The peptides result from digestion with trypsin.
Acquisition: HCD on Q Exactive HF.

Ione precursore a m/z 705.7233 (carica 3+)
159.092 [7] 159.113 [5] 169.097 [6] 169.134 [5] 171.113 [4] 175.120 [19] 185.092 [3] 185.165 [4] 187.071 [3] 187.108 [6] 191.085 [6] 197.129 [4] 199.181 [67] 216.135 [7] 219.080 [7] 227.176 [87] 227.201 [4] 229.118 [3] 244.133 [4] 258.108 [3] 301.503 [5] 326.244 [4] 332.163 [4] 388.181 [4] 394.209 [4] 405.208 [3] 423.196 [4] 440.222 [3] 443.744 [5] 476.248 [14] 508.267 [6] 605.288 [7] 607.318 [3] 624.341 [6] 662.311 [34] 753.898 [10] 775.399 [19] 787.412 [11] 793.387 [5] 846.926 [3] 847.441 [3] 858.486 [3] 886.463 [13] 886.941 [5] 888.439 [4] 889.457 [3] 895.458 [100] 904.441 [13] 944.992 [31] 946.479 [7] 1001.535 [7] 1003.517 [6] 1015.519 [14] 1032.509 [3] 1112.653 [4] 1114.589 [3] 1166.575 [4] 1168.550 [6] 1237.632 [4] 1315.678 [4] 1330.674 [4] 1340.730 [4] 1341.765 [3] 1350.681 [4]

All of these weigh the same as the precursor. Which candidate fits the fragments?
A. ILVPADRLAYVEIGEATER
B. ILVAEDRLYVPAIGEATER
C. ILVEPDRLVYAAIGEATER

A

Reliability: 0.99
Fragment matches: 895.458 y16++; 227.176 b2; 199.181 a2; 662.311 y6; 944.992 y17++; 775.399 y7; 175.120 y1; 476.248 y4; 886.463 y16-H2O++; 904.441 y8; 753.898 y13++; 605.288 y5; 1001.535 y18++; 169.097 internal PA; 1003.517 y9; 169.134 internal VP-CO; 886.941 y16-NH3++; 388.181 y3-NH3; 197.129 internal VP; 326.244 b3; 171.113 internal IG; 1112.653 b10; 1166.575 y10; 1350.681 y12; 187.071 internal AD; 846.926 y15++; 405.208 y3; 258.108 internal GEA; 229.118 internal VE